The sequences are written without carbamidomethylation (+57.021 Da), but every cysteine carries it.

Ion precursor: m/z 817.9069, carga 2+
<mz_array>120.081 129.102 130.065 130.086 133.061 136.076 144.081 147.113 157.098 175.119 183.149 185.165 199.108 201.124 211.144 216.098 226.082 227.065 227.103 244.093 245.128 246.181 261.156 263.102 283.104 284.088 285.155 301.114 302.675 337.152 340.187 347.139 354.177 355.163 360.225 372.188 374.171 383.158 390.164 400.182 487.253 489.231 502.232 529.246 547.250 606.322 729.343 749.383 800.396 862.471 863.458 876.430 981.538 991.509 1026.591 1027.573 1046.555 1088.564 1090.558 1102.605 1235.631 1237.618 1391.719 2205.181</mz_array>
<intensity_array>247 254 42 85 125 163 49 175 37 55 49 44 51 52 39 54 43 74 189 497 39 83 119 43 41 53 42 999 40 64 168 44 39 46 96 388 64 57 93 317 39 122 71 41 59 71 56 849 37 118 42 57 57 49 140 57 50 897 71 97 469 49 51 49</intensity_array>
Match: DQGVFPEIPYEVGGK
Probability correct: 99%
Elemental formula: C75H111N17O24; Theoretical neutral mass: 1633.7988 Da; Bonds covered: 10 of 14; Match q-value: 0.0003; Protein: Large ribosomal subunit protein uL5c (LOC100837519, I1HAB3); Protein's organism: Brachypodium distachyon; Stretches of unproven order: D1-Q2, P9-E11
Ion assignments: 147.113 y1 | 261.156 y3 | 360.225 y4 | 749.383 y7 | 862.471 y8 | 991.509 y9 | 1088.564 y10 | 1235.631 y11 | 1391.719 y13 | 244.093 b2 | 301.114 b3 | 400.182 b4 | 547.250 b5 | 129.102 y1-H2O | 130.086 y1-NH3 | 487.253 y9-H2O(2+) | 226.082 b2-H2O | 227.065 b2-NH3 | 283.104 b3-H2O | 284.088 b3-NH3 | 383.158 b4-NH3 | 529.246 b5-H2O | 216.098 a2 | 372.188 a4 | 157.098 GV internal | 183.149 IP-CO internal | 199.108 PE-CO internal | 211.144 IP internal | 227.103 PE internal | 245.128 FP internal | 285.155 QGV internal | 340.187 PEI internal | 374.171 FPE internal | 390.164 PYE internal | 489.231 PYEV internal | 729.343 PEIPYE internal | 120.081 immonium F | 136.076 immonium Y

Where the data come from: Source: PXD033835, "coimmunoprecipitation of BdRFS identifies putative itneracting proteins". The specimen is from Brachypodium distachyon. The study looks for proteins that interact with the Brachypodium distachyon Regulator of Stress and Flowering protein (BdRFS) in healthy leaf tissue. An N-terminally His-SUMO-tagged BdRFS, truncated by its first 45 residues to make it soluble, was used as bait for co-immunoprecipitation, and the eluted proteins were identified by LC-MS/MS. Conditions of this sample: material: leaf; health: healthy; extract: co-immunoprecipitation eluate, in-gel trypsin digest. Protease for the digest: trypsin. The instrument was Q Exactive HF. Multiply charged fragments may be listed at their singly charged m/z, since the data were charge-deconvoluted.